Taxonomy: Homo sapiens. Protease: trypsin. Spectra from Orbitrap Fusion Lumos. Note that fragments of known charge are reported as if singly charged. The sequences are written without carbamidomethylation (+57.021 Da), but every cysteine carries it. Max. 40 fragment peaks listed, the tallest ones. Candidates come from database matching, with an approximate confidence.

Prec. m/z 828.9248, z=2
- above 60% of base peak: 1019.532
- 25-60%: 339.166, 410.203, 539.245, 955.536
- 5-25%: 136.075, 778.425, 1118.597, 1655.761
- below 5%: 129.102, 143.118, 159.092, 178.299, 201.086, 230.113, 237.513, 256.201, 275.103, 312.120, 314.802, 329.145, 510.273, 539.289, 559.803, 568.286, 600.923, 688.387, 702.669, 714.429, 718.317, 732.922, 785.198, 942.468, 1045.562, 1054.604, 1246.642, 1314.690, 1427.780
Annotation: 568.286 = y4+ | 778.425 = y6+ | 1019.532 = y9+ | 510.273 = y9++ | 1118.597 = y10+ | 559.803 = y10++ | 339.166 = b3+ | 410.203 = b4+ | 539.245 = b5+ | 714.429 = y6-CH4SO+ | 955.536 = y9-CH4SO+ | 1054.604 = y10-CH4SO+ | 201.086 = AE internal | 329.145 = QAE internal
Best hit: [Gln->pyro-Glu]-QVQAEVPGSPIFVM[Oxidation]R, strong
Precursor mass error: +0.6 ppm; Share of listed intensity explained: 85%; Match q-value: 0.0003; Source protein: Acetyl-CoA carboxylase 1 (ACACA, Q13085); Position in protein: 336-350; Protein's organism: Homo sapiens; Order not fixed by the main ion series: Q1-Q3, P7-S9, P10-I11, F12-R15